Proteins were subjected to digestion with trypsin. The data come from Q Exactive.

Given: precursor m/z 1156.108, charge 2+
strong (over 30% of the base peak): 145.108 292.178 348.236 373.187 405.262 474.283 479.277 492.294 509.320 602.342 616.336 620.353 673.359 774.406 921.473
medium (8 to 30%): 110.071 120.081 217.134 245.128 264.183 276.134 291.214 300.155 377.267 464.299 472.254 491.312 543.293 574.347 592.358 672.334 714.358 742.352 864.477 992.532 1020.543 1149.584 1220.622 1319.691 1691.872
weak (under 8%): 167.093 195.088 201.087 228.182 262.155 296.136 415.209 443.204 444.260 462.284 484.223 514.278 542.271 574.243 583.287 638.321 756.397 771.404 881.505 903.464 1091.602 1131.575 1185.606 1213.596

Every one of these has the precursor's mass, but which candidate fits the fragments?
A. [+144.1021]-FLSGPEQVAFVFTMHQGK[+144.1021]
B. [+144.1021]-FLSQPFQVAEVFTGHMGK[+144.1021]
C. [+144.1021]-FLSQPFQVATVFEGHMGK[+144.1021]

B
The b and y ions that match come to 8 for A, 19 for B and 16 for C.

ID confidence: high, 99%
Peak identities: 291.214 (y1), 348.236 (y2), 479.277 (y3), 616.336 (y4), 673.359 (y5), 774.406 (y6), 921.473 (y7), 1020.543 (y8), 1149.584 (y9), 1220.622 (y10), 1319.691 (y11), 1691.872 (y14), 292.178 (b1), 405.262 (b2), 492.294 (b3), 620.353 (b4), 864.477 (b6), 992.532 (b7), 1091.602 (b8), 756.397 (y6-H2O), 903.464 (y7-H2O), 1131.575 (y9-H2O), 474.283 (b3-H2O), 602.342 (b4-H2O), 264.183 (a1), 377.267 (a2), 464.299 (a3), 592.358 (a4), 167.093 (int. GH-CO), 195.088 (int. GH), 201.087 (int. AE), 217.134 (int. PF-CO), 245.128 (int. PF), 276.134 (int. FQ), 296.136 (int. TGH), 300.155 (int. VAE), 373.187 (int. QPF), 443.204 (int. FTGH), 472.254 (int. PFQV), 543.293 (int. PFQVA), 672.334 (int. PFQVAE), 110.071 (Imm-H), 120.081 (Imm-F), 145.108 (tag ion)